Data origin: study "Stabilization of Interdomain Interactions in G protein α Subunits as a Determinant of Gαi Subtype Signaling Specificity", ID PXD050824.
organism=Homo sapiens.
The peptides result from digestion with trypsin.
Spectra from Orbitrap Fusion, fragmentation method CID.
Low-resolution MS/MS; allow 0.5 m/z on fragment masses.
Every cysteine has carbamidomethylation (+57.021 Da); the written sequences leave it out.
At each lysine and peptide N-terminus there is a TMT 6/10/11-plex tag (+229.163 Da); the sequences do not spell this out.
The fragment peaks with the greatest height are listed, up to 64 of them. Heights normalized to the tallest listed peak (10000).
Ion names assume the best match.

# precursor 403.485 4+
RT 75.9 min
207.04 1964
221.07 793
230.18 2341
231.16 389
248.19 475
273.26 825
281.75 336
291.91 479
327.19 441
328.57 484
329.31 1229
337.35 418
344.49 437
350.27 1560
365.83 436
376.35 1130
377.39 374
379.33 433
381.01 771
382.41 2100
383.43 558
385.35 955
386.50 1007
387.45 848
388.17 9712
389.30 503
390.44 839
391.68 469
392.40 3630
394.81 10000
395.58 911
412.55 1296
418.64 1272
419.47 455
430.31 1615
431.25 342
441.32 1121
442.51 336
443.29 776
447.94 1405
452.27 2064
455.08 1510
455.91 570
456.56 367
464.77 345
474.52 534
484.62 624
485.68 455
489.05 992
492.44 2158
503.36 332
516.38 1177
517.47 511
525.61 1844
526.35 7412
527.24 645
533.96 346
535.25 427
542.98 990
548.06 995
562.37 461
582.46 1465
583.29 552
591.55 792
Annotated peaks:
- y1 +K, 376.35
- y2 +W, 562.37
- y5(2+) +FHH, 492.44
- y6(2+) +T, 542.98
- y7(3+) +P, 394.81
- b1 +V, 329.31
- b2 +T, 430.31
- b5(2+) +PTF, 388.17
- b7(2+) +HH, 525.61
- y1 iso1, 377.39
- b2 iso1, 431.25
Putative peptide: VTPTFHHWK
Match confidence: 0.99
Modified residues: only the fixed ones
Chemical formula: C72[13C]8H117N17[15N]2O16
Monoisotopic mass: 1609.9135 Da
Intensity explained: 36%
From protein: Sprouty-related, EVH1 domain-containing protein 1 (SPRED1, Q7Z699)
Neutral mass: 1609.911 Da
Stretches of unproven order: none